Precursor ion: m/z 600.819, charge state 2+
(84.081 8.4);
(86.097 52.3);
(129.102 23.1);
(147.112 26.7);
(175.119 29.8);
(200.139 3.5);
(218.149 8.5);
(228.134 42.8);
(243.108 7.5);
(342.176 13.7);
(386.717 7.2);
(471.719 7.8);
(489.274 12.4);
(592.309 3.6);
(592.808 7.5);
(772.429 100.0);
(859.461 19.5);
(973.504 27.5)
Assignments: [(772.429, "y8"), (86.097, "immonium L/I"), (228.134, "b2"), (175.119, "y1"), (973.504, "y10"), (859.461, "y9"), (342.176, "b3"), (489.274, "y5"), (386.717, "y8^2"), (592.309, "precursor-NH3^2"), (200.139, "a2")]
Interpretation: LNNSPSVTGGVR
Probability correct: 90%
Other possibilities: n/a
PTMs: none
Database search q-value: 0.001
Protein: Negative regulator of flagellin synthesis (flgM, Q88EQ8)
Location: 8-19
Taxon: Pseudomonas putida
Measured neutral mass: 1199.623 Da

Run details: Sample from Pseudomonas putida KT2440. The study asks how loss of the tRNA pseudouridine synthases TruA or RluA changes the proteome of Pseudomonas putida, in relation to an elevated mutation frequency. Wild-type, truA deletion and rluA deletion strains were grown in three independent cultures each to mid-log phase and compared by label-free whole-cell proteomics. Sample conditions: strain: PaW85 (KT2440 isogenic); material: whole cells; genotype: rluA deletion; medium: M9 glucose + casamino acids; time: mid-log phase. Proteolytic enzyme: trypsin. Recorded on LTQ Orbitrap XL.